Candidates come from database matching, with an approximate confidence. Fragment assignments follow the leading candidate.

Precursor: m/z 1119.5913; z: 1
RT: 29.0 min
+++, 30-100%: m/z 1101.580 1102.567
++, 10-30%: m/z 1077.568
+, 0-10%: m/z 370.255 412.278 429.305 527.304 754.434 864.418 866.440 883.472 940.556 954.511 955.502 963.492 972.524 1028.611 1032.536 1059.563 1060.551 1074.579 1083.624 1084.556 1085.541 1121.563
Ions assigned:
y7 864.418
y8 963.492
b3 412.278
b4 527.304
b6 754.434
b7 883.472
b8 954.511
b7-NH3 866.440
prec-H2O 1101.580
prec-NH3 1102.567
Proposed sequence: RVRDINEAF
Probability correct: 0.99
Chemical formula: C48H78N16O15 | Calculated mass: 1118.5833 Da | Mass error: +0.7 ppm | Share of listed intensity explained: 73% | Bond coverage: 7 of 8 | Measured neutral mass: 1118.584 Da

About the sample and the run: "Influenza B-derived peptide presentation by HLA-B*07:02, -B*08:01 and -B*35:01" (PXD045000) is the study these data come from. Sampled organism(s): Homo sapiens. Conditions of this sample: strain: C1R.B*07:02; material: B-lymphoblastoid cells; genotype: transfected with HLA-B*07:02; treatment: uninfected; extract: HLA class I peptides immunopurified with W6/32 antibody; fraction: pool 4. Proteolytic digestion was not part of the sample preparation. MS used: Q Exactive.